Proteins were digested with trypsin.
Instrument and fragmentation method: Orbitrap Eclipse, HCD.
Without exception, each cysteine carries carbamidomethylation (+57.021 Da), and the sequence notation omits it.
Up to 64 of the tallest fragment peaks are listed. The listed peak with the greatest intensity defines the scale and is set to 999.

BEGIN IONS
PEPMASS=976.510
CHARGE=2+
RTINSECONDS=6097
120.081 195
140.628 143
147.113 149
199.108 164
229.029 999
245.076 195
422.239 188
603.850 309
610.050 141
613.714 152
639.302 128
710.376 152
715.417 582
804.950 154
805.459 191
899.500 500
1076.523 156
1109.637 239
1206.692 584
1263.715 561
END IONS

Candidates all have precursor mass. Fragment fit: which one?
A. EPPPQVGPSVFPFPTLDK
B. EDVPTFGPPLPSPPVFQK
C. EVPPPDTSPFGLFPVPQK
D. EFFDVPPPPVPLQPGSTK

Option B, EDVPTFGPPLPSPPVFQK. Counting the matched b and y ions gives 1 for A, 10 for B, 2 for C and 1 for D.

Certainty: almost certain
Fragment ions: 120.081 [Imm-F], 147.113 [y1], 199.108 [internal PT], 245.076 [b2], 422.239 [y3], 603.850 [y11++], 715.417 [y6], 804.950 [y15++], 805.459 [y15++ iso1], 899.500 [y8], 1109.637 [y10], 1206.692 [y11], 1263.715 [y12]